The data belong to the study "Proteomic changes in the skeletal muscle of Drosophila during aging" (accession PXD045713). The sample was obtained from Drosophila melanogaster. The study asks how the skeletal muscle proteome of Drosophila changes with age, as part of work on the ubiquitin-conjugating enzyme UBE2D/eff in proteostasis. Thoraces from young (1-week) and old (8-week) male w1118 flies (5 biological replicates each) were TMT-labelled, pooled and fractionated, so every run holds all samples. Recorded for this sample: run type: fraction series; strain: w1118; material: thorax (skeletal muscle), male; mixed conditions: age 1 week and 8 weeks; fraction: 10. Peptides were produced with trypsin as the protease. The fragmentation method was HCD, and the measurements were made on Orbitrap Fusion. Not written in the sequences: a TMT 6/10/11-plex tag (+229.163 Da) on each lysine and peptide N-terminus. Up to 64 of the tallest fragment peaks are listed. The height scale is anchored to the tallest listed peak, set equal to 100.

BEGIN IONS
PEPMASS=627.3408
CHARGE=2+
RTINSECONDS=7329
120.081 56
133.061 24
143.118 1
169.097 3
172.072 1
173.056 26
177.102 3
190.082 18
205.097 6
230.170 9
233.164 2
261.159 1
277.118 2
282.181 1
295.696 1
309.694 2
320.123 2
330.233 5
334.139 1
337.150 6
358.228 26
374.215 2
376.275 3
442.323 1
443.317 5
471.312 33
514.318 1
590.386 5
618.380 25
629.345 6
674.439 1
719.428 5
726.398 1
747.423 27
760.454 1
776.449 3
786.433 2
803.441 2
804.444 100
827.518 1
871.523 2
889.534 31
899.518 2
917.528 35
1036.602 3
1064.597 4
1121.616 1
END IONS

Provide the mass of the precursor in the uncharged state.
Neutral mass = 2 × (m/z − 1.00728) = 1252.667 Da.

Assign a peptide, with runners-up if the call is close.
QLFEGLFGN (confidence 0.99)

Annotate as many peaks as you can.
m/z 804.444: b5
m/z 120.081: imm. F
m/z 917.528: b6
m/z 471.312: b2
m/z 889.534: a6
m/z 747.423: b4
m/z 358.228: b1
m/z 173.056: y2-NH3
m/z 618.380: b3
m/z 133.061: y1
m/z 190.082: y2
m/z 230.170: intact tag
m/z 337.150: y3
m/z 205.097: internal-FG
m/z 443.317: a2
m/z 330.233: a1
m/z 590.386: a3
m/z 719.428: a4
m/z 1064.597: b7
m/z 1036.602: a7
m/z 177.102: internal-FG-CO
m/z 776.449: a5
m/z 320.123: y3-NH3
m/z 786.433: b5-H2O
m/z 233.164: internal-LF-CO
m/z 899.518: b6-H2O
m/z 277.118: internal-FE
m/z 1121.616: b8
m/z 334.139: internal-FEG
m/z 172.072: y2-H2O
m/z 261.159: internal-LF